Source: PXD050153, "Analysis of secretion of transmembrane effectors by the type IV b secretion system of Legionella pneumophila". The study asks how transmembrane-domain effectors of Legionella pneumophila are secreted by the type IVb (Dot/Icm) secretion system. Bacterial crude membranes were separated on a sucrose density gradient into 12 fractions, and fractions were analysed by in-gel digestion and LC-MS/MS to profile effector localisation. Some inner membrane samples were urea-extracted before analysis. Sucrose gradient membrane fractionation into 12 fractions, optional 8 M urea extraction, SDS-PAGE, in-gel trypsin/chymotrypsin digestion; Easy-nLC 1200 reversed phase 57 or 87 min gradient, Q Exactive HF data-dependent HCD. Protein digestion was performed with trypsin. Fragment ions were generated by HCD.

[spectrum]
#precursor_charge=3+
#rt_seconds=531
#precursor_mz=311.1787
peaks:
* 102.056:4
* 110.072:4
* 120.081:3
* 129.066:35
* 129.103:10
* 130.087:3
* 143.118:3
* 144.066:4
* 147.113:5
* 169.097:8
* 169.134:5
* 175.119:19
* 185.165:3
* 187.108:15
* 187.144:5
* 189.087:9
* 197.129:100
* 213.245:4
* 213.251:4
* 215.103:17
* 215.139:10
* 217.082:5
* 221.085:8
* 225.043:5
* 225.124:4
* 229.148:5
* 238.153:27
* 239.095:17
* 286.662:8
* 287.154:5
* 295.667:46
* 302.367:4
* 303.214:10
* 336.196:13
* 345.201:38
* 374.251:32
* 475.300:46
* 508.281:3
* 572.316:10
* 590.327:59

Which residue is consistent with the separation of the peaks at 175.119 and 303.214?
Subtraction gives 128.095, which matches the residue mass of lysine (K) (128.095).

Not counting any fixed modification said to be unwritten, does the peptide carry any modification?
No.

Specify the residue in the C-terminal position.
Arginine (R).

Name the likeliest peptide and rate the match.
EIVDTAKR (prob. 99%)

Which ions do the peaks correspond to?
* 175.119 = y1
* 303.214 = y2
* 374.251 = y3
* 475.300 = y4
* 238.153 = y4++
* 590.327 = y5
* 295.667 = y5++
* 345.201 = y6++
* 229.148 = y4-H2O++
* 572.316 = y5-H2O
* 286.662 = y5-H2O++
* 287.154 = y5-NH3++
* 336.196 = y6-H2O++
* 225.124 = b2-H2O
* 102.056 = a1
* 215.139 = a2
* 187.108 = int(VD-CO)
* 189.087 = int(DT-CO)
* 215.103 = int(VD)
* 217.082 = int(DT)

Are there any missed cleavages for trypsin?
1 left uncut: after K7.

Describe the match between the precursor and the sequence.
Theoretical m/z = 311.1784, thus error = +0.9 ppm.

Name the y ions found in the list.
y1, y2, y3, y4, y5 and y6.

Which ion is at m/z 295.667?
m/z 295.667 represents y5++, namely the last 5 residues (DTAKR), charge 2+.